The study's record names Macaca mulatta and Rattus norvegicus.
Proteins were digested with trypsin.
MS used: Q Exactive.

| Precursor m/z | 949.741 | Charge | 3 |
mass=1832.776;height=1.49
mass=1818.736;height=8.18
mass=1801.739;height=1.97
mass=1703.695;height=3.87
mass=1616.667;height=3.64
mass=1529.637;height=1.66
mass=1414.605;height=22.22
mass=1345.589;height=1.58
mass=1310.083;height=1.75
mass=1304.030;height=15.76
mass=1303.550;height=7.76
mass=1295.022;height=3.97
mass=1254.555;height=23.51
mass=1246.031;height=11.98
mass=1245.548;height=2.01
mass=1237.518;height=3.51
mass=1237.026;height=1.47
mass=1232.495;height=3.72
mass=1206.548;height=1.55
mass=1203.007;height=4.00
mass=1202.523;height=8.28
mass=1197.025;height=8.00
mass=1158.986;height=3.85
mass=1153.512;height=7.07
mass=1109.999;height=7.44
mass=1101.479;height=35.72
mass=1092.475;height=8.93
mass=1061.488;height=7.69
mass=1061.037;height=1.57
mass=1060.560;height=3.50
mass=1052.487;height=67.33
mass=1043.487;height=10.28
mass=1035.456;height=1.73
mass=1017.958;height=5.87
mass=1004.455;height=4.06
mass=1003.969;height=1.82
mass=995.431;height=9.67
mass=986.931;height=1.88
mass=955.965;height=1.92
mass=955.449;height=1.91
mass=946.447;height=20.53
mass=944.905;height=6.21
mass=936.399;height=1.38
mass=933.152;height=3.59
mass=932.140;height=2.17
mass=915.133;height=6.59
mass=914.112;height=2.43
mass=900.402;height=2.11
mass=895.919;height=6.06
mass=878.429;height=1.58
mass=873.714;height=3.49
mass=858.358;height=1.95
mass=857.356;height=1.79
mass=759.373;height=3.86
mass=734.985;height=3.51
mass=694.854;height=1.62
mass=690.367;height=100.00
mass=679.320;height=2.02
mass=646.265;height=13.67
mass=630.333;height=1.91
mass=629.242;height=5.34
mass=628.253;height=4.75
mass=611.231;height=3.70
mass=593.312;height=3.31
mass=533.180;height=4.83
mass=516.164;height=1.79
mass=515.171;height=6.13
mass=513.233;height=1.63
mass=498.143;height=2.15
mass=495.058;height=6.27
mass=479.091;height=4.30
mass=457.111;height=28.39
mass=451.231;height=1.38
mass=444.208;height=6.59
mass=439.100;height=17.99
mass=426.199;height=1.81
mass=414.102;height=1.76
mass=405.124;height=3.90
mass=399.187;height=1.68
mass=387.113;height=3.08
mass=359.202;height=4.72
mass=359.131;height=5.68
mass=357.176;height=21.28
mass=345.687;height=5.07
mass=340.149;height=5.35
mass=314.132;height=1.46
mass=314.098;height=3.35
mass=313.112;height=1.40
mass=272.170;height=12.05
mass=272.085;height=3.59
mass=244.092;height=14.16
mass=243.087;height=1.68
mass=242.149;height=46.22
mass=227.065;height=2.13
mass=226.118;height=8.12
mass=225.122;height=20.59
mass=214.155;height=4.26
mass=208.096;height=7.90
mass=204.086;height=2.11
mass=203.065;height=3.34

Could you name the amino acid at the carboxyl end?
Arginine, written R.

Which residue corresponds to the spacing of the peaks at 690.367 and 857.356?
The difference is 166.989, which corresponds to serine (S) with phosphorylation, residue mass 166.998.

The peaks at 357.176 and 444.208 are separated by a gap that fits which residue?
Here the gap is 87.032, a match for serine (S) with its residue mass of 87.032.

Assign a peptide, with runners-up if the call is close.
* LQDSSDPDTGSEEEGSSRLS(ph)PPHSPR - strong

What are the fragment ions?
203.065 internal-DS
214.155 a2
225.122 b2-NH3
242.149 b2
244.092 internal-QD
272.170 y2
314.132 internal-PDT
340.149 b3-NH3
345.687 y6^2
357.176 b3
359.202 y3
405.124 internal-DSSD
426.199 b4-H2O
444.208 b4
513.233 b5-H2O
593.312 y5
628.253 b6-H2O
629.242 b6-NH3
630.333 y12-H3PO4^2
646.265 b6
679.320 y12^2
690.367 y6
694.854 y13-H3PO4^2
759.373 y14-H3PO4^2
857.356 y7
858.358 b8
895.919 y17-H3PO4^2
936.399 y17-NH3^2
944.905 y17^2
946.447 y18-H3PO4^2
986.931 b19-H2O^2
995.431 y18^2
1003.969 y19-H3PO4^2
1052.487 y20-H3PO4^2
1092.475 y20-H2O^2
1101.479 y20^2
1109.999 y21-H3PO4^2
1153.512 y22-H3PO4^2
1158.986 y21^2
1197.025 y23-H3PO4^2
1232.495 b12
1237.026 y23-H2O^2
1237.518 y23-NH3^2
1246.031 y23^2
1254.555 y24-H3PO4^2
1295.022 y24-NH3^2
1303.550 y24^2

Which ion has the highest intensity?
Peak m/z 690.367 -> y6: the last 6 residues (PPHSPR), charge 1+.

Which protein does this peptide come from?
Rho guanine nucleotide exchange factor 2 (ARHGEF2, F7BYT9, Macaca mulatta), residues 1196 to 1221; it is shared, with other genes numbering 1.

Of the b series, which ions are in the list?
b2, b3, b4, b6, b8 and b12.

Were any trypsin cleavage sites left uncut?
1, after R18.